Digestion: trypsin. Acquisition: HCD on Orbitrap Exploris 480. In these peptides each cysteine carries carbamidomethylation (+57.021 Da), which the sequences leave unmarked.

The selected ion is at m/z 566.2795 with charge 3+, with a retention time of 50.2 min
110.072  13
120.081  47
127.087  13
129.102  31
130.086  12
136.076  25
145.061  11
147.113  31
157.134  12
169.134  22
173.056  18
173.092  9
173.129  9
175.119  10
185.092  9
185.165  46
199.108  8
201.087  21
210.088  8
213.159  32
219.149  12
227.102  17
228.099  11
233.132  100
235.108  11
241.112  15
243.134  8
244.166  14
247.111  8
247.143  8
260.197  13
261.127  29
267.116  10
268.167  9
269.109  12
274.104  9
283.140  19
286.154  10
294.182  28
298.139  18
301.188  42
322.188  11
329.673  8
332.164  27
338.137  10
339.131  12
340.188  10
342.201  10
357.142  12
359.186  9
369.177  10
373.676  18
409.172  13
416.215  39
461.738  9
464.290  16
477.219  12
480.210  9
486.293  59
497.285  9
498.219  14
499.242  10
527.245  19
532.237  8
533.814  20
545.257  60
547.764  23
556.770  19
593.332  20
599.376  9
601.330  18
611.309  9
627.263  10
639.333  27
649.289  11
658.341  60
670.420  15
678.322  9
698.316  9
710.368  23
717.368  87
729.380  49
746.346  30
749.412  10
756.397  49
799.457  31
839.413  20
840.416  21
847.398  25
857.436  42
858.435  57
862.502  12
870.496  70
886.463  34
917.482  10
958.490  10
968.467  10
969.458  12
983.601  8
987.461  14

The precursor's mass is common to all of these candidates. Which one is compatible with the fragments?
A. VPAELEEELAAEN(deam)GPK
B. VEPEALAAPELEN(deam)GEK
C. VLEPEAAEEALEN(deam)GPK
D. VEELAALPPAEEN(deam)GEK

Best fit: C
b and y ion matches: 7 for A, 4 for B, 16 for C and 1 for D.

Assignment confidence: near certain, 99%
Matched peaks: y1-H2O = 129.10; y1-NH3 = 130.09; y1 = 147.11; a2 = 185.17; b2 = 213.16; y2 = 244.17; PEA internal = 298.14; y3 = 301.19; y6++ = 329.67; LEP internal = 340.19; b3 = 342.20; PEAA internal = 369.18; y4 = 416.22; PEAAE internal = 498.22; y5-H2O = 527.25; y5 = 545.26; PEAAEE internal = 627.26; b6 = 639.33; y6 = 658.34; y13++ = 678.32; b7 = 710.37; y7 = 729.38; b8 = 839.41; y8-H2O = 840.42; b9 = 968.47; y9-H2O = 969.46; y9 = 987.46